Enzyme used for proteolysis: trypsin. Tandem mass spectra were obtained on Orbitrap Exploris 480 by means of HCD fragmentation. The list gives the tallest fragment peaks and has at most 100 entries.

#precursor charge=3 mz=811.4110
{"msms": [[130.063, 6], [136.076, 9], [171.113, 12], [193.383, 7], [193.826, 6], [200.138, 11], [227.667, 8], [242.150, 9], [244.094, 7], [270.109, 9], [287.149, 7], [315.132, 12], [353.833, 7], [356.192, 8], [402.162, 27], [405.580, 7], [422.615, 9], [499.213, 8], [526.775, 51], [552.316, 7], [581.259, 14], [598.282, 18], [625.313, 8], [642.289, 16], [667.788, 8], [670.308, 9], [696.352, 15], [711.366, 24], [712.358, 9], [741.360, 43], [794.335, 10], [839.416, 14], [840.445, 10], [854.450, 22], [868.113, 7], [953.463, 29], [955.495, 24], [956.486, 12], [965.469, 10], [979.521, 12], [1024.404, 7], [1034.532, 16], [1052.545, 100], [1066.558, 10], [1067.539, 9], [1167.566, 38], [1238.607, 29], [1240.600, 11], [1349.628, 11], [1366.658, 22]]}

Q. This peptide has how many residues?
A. Its length is 22 residues.

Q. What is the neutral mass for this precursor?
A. M = (m/z − 1.00728) × 3 = 2431.211 Da.

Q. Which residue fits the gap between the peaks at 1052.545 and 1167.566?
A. For a gap of 115.021, the match is aspartate (D), with residue mass 115.027.

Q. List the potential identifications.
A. ASENPVLQNIQADPTIVC[+57.0215]TSFK (99%)

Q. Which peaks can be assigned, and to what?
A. 242.150 [int LQ], 244.094 [int EN], 270.109 [b3-H2O], 315.132 [int QAD], 356.192 [int LQN], 402.162 [b4], 499.213 [b5], 526.775 [y9(2+)], 552.316 [int PVLQN], 581.259 [b6-NH3], 598.282 [b6], 642.289 [y5], 711.366 [b7], 741.360 [y6], 839.416 [b8], 854.450 [y7], 953.463 [b9], 955.495 [y8], 1034.532 [y9-H2O], 1052.545 [y9], 1066.558 [b10], 1167.566 [y10], 1238.607 [y11], 1349.628 [y12-NH3], 1366.658 [y12]